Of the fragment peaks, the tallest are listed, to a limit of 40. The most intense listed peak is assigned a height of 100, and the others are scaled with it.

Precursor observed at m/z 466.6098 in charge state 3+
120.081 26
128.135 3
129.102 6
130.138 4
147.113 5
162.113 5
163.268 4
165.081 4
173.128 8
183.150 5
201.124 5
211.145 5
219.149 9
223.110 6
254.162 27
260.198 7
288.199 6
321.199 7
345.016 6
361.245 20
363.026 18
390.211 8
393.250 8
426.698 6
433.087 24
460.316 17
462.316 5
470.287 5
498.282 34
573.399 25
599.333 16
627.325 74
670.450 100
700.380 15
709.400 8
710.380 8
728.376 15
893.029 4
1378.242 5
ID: RPPFETPLVTLK (99%)
Modified residues: none
Chemical formula: C66H108N16O17
Matched intensity: 74%
From protein: Cysteine and histidine-rich domain-containing protein (LOC113497396, A0A7E5VX96)
Neutral mass: 1396.808 Da
Order taken from the database: R1-P2, P3-F4
Interpreted peaks:
m/z 147.113: y1
m/z 260.198: y2
m/z 361.245: y3
m/z 460.316: y4
m/z 573.399: y5
m/z 670.450: y6
m/z 254.162: b2
m/z 498.282: b4
m/z 627.325: b5
m/z 728.376: b6
m/z 129.102: y1-H2O
m/z 470.287: a4
m/z 599.333: a5
m/z 700.380: a6
m/z 173.128: int VT-CO
m/z 183.150: int PL-CO
m/z 201.124: int VT
m/z 211.145: int PL
m/z 120.081: imm F

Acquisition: The study covers Spodoptera frugiperda and Trichoplusia ni. Protein digestion was performed with trypsin. Fragment peaks have been charge-reduced to 1+ wherever their charge could be determined.